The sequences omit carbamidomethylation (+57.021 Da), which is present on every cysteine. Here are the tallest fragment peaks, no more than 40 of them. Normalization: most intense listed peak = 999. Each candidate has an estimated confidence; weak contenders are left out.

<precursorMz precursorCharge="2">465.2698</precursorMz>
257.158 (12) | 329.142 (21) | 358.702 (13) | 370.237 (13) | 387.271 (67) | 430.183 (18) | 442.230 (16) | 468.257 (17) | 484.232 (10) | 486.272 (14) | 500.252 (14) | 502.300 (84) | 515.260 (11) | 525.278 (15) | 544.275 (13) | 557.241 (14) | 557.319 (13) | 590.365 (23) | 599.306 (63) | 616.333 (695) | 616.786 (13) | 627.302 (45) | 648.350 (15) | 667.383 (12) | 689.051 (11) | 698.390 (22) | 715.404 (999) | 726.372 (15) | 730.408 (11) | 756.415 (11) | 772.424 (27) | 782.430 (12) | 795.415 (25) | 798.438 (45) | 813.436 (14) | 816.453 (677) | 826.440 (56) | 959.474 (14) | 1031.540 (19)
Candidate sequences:
1. LTVNDLVR	99%
Modifications: none; Formula: C40H72N12O13; Monoisotopic mass: 928.5342 Da; Precursor error: -9.8 ppm; Intensity explained: 85%; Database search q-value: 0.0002; Organism: Periconia digitata; Observed mass: 928.525 Da
Fragment assignments:
257.158,y2-NH3
329.142,internal-VND
370.237,y3-NH3
387.271,y3
442.230,internal-VNDL
502.300,y4
599.306,y5-NH3
616.333,y5
698.390,y6-NH3
715.404,y6
798.438,y7-H2O
816.453,y7

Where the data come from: Sample: Periconia digitata. Proteomic data were generated to support genome annotation of the fungus Periconia digitata, grown in several liquid media. Mycelium proteins were extracted sequentially with different buffers and analysed by LC-MS/MS. Experimental condition: strain: Y3 (CNCM I-4278); material: mycelium. Proteolysis was carried out with trypsin. Data were collected on timsTOF Pro.